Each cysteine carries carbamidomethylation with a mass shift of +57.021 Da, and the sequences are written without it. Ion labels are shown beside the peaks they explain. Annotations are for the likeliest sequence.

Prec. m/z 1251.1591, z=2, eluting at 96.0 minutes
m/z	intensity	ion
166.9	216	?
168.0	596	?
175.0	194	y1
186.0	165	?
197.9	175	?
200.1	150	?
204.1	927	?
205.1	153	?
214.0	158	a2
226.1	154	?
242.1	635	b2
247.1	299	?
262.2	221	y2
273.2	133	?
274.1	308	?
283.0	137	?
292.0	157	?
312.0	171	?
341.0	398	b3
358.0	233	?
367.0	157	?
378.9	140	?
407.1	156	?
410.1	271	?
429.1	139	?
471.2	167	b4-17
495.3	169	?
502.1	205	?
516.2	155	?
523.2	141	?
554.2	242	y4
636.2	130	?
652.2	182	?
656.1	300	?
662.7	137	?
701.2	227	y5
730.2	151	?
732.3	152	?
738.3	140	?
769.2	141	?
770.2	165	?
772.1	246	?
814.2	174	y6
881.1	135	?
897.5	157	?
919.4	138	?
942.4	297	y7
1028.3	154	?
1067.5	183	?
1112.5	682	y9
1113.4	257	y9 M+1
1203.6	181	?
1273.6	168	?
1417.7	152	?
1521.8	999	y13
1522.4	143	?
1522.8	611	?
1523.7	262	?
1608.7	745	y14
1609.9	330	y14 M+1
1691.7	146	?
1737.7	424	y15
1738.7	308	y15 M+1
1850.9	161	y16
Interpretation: LQVFYIESPQAIGLQLFYESR (0.99)
Mods: none
Chemical formula: C118H177N27O33
Monoisotopic mass: 2500.3002 Da
Measured neutral mass: 2500.304 Da
Order not shown by the fragments: L1-Q2, F4-Y5, P9-I12, G13-L14, Y18-E19

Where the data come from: Enzymatic digestion was performed using trypsin. Fragmentation: HCD. Fragment tolerance: 0.5 m/z.